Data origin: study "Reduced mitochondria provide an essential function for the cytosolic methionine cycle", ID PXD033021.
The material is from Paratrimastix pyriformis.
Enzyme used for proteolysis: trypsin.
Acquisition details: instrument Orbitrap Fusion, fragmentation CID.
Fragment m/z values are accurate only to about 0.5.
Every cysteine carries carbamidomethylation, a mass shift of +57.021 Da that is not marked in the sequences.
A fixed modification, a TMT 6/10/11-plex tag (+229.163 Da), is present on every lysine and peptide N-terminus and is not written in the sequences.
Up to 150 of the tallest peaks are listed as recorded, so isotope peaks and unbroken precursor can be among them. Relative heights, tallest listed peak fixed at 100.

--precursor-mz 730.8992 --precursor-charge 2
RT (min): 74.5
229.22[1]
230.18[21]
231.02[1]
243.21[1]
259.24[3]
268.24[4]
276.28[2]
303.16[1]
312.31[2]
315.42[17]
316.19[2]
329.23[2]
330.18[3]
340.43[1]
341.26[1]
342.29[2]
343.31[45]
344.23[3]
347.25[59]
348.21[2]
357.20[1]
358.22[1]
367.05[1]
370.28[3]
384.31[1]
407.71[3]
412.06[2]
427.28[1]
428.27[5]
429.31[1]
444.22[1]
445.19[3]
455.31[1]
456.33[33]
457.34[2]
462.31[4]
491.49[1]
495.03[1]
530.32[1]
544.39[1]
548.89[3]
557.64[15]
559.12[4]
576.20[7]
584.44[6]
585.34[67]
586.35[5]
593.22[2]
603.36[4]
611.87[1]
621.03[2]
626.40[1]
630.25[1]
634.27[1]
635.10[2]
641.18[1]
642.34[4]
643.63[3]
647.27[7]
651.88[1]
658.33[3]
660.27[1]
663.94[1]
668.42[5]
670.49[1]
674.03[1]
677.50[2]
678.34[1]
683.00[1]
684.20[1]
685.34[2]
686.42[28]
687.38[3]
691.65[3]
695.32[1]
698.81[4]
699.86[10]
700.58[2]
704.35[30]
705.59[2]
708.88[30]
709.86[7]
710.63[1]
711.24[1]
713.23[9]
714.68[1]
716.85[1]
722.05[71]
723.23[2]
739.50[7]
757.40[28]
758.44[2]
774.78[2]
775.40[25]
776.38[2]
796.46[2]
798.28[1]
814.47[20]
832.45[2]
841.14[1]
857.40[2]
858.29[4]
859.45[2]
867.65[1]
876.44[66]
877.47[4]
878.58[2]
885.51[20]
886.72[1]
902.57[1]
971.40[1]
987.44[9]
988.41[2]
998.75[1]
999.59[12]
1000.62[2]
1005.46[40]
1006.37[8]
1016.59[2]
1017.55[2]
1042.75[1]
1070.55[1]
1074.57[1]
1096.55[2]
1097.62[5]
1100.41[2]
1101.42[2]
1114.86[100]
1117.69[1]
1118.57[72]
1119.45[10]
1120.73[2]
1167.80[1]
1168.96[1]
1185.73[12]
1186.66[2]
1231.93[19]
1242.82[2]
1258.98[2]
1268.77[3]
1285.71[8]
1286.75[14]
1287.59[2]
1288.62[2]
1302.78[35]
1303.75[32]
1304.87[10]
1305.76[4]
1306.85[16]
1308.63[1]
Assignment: LLETAGANDATR, probability 99%
Calculated mass: 1459.7834 Da; Mass error: +0.3 ppm; Matched intensity: 61%; Cleavages seen: 11 of 11
Peaks accounted for: 347.25 y3+ | 462.31 y4+ | 576.20 y5+ | 647.27 y6+ | 704.35 y7+ | 775.40 y8+ | 876.44 y9+ | 1005.46 y10+ | 1118.57 y11+ | 343.31 b1+ | 456.33 b2+ | 585.34 b3+ | 686.42 b4+ | 814.47 b6+ | 885.51 b7+ | 999.59 b8+ | 1185.73 b10+ | 1286.75 b11+ | 259.24 y2-NH3+ | 330.18 y3-NH3+ | 445.19 y4-NH3+ | 987.44 y10-H2O+ | 668.42 b4-H2O+ | 739.50 b5-H2O+ | 796.46 b6-H2O+ | 1097.62 b9-NH3+ | 1268.77 b11-H2O+ | 428.27 a2+ | 315.42 a1+ or y6-H2O++ | 757.40 b5+ or y8-H2O+ | 722.05 precursor-H2O++ | 457.34 b2+ M+1 | 586.35 b3+ M+1 | 776.38 y8+ M+1 | 877.47 y9+ M+1 | 1000.62 b8+ M+1 | 1006.37 y10+ M+1 | 1119.45 y11+ M+1 | 1186.66 b10+ M+1 | 1287.59 b11+ M+1